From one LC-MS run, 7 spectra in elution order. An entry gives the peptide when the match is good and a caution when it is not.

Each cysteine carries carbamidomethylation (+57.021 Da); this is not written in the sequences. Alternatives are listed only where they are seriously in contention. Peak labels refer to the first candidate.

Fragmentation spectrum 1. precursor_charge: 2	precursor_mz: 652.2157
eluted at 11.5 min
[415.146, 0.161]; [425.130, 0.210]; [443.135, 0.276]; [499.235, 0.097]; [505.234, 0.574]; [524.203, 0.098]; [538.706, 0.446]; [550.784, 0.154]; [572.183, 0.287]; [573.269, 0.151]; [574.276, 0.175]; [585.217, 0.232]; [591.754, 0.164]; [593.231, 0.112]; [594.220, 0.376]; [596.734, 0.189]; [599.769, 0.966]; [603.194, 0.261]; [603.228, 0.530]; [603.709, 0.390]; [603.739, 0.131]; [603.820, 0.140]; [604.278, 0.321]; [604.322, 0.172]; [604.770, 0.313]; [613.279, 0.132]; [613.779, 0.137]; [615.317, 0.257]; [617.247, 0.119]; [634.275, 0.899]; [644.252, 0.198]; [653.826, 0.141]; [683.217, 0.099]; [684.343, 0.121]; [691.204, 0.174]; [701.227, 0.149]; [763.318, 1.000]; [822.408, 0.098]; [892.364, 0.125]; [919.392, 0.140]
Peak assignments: 443.14 b4-H3PO4 | 505.23 y4 | 538.71 y9-H3PO4(2+) | 572.18 b5-H3PO4 | 603.23 precursor-H3PO4(2+) | 617.25 y5-NH3 | 634.28 y5 | 701.23 b6-H3PO4 | 763.32 y6 | 892.36 y7
Call: [Acetyl]-SDS[Phospho]EEESQDR
Estimated probability: 80%
Runners-up: [Acetyl]-S[Phospho]DSEEESQDR (15%)

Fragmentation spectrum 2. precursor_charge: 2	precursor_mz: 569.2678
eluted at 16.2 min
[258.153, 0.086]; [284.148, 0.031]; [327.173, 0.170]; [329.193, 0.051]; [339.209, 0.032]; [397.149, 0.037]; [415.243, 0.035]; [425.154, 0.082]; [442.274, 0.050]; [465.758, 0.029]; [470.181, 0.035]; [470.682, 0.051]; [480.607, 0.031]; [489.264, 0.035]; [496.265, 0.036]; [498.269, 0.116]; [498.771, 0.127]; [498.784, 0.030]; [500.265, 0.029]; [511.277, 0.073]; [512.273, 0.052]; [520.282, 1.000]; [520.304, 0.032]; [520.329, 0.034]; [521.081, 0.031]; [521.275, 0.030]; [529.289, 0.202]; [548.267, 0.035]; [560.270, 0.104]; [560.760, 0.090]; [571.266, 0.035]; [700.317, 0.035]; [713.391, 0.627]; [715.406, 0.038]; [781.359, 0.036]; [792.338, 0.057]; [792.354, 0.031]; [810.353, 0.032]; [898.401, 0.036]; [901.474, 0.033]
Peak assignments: 258.15 b2 | 327.17 b3-H3PO4 | 329.19 y3 | 425.15 b3 | 442.27 y4 | 512.27 y5-NH3 | 520.28 precursor-H3PO4(2+) | 560.27 precursor-H2O(2+) | 560.76 precursor-NH3(2+) | 713.39 y7 | 792.34 b7-NH3
Call: RTS[Phospho]PSSLPGR
Estimated probability: 90%
Runners-up: -
Explained intensity: 63%

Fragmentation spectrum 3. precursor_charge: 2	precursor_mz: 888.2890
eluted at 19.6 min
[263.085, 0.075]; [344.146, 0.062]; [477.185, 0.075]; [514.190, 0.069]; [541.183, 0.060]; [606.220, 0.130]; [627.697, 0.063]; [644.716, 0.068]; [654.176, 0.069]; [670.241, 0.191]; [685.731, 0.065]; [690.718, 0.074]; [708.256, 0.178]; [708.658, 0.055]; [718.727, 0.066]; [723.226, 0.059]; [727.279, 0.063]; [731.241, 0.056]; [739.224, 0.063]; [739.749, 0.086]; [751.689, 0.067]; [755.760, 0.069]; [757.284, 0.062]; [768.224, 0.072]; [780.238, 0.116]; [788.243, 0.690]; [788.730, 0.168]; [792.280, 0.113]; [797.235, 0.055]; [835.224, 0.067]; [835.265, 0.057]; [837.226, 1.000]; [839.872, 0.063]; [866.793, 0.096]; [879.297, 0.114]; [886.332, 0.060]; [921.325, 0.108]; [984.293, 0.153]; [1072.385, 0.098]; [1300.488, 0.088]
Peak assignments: 263.09 y2 | 477.19 y4 | 606.22 y5 | 670.24 b9-H3PO4 | 757.28 b10-H3PO4 | 768.22 b9 | 792.28 y7 | 837.23 b10-H2O | 879.30 precursor-H2O(2+) | 886.33 b11-H3PO4 | 921.33 y8 | 984.29 b11 | 1072.39 b13-H3PO4 | 1300.49 b15-H3PO4
Call: GGGS[Phospho]GGGEESEGEEVDED
Estimated probability: 75%
Runners-up: GGGSGGGEES[Phospho]EGEEVDED (15%)

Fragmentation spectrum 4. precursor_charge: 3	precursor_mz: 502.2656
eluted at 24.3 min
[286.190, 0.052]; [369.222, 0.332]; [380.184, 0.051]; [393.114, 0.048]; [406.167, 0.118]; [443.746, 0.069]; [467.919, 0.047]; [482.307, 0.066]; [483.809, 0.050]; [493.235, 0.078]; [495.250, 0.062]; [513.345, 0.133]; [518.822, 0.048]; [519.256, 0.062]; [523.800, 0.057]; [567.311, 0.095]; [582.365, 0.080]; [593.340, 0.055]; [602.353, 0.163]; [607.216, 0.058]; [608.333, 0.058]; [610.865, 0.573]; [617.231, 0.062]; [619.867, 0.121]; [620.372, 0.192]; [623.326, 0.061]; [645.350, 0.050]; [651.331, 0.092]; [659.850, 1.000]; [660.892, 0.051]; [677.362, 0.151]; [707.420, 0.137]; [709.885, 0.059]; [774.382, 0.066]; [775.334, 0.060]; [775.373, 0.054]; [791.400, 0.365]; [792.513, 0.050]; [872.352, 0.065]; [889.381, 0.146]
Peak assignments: 286.19 y2-NH3 | 513.35 y4 | 523.80 y8(2+) | 567.31 y9(2+) | 582.37 y5-H3PO4 | 610.87 y11-H3PO4(2+) | 651.33 y11-NH3(2+) | 659.85 y11(2+)
Call: SVGQSPLRS[Phospho]PLKR
Estimated probability: 60%
Runners-up: SVGQS[Phospho]PLRSPLKR (30%)

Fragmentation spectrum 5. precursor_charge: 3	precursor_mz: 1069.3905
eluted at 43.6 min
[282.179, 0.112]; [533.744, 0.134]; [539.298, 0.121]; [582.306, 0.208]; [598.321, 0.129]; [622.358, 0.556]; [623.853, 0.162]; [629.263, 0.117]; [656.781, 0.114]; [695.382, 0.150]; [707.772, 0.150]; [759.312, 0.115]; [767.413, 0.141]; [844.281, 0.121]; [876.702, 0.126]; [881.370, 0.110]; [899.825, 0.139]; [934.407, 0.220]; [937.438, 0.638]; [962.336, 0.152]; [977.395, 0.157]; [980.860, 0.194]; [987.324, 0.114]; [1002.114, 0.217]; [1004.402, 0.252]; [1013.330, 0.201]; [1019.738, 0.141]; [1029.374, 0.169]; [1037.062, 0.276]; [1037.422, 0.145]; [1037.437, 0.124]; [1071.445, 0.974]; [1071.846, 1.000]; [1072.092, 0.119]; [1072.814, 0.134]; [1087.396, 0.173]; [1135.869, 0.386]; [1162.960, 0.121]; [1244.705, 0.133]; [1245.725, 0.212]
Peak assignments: 533.74 y8(2+) | 582.31 y4 | 899.83 b15-H3PO4(2+) | 937.44 y7 | 1013.33 b16(2+)
Call: VT[Phospho]DKDCNES[Phospho]TDNDELEDEPEEPFYR
Estimated probability: 30%
Runners-up: VTDKDCNES[Phospho]T[Phospho]DNDELEDEPEEPFYR (15%); VT[Phospho]DKDCNEST[Phospho]DNDELEDEPEEPFYR (10%)

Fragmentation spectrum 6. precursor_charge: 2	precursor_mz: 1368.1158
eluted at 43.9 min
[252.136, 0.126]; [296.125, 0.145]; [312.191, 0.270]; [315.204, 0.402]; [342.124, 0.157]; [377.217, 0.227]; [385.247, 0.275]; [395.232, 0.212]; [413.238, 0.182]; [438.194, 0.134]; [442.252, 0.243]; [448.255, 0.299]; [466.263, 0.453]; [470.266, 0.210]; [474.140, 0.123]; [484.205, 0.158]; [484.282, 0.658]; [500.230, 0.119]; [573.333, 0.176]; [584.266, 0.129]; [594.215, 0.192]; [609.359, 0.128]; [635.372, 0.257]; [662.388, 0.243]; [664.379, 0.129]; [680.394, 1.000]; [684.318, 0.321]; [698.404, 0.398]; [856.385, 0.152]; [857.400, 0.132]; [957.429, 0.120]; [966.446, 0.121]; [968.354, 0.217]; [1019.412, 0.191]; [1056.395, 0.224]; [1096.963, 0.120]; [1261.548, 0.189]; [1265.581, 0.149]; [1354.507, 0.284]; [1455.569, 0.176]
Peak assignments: 312.19 b3 | 315.20 y3 | 413.24 internal PLTT | 609.36 b6-H2O | 680.39 b7-H2O | 698.40 b7 | 957.43 y10-H3PO4 | 1019.41 y20(2+) | 1354.51 y13 | 1455.57 y14
Call: TLPLTTAPEAGEVTPSDSGGQEDS[Phospho]PAK
Estimated probability: 85%
Runners-up: TLPLTTAPEAGEVTPSDS[Phospho]GGQEDSPAK (5%)
Explained intensity: 33%

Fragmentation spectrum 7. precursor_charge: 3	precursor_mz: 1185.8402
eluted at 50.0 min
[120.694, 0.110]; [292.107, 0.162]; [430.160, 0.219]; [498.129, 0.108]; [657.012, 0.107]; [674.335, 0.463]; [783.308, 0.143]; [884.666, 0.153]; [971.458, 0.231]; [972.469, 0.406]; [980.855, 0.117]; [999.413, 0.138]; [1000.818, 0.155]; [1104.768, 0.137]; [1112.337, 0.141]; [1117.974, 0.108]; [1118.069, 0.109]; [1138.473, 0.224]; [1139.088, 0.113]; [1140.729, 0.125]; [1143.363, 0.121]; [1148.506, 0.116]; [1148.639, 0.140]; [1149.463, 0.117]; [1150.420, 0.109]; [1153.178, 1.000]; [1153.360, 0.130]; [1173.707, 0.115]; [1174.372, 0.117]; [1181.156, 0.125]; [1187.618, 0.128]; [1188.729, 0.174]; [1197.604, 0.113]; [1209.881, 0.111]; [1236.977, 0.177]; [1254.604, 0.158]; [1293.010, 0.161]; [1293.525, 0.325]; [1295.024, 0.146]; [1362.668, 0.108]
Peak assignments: 498.13 b5 | 674.34 y6 | 971.46 y9 | 1153.18 precursor-H3PO4(3+) | 1187.62 y23-H3PO4(2+) | 1293.01 b25(2+)
Call: GSGES[Phospho]APSDTDAS[Phospho]SEVERPGPGQILPAEPLDDSK
Estimated probability: 10%
Runners-up: GSGES[Phospho]APSDTDASS[Phospho]EVERPGPGQILPAEPLDDSK (10%); GS[Phospho]GESAPSDTDAS[Phospho]SEVERPGPGQILPAEPLDDSK (10%); GS[Phospho]GESAPSDTDASS[Phospho]EVERPGPGQILPAEPLDDSK (10%)

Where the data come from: Derived from Homo sapiens. Tissue ground in liquid nitrogen, Triton X-100 lysis, TCA precipitation, trypsin digestion; IMAC phosphopeptide enrichment for phosphoproteome; nanoElute nanoLC on 25 cm C18 column, timsTOF Pro in PASEF mode. The proteins had been digested by trypsin.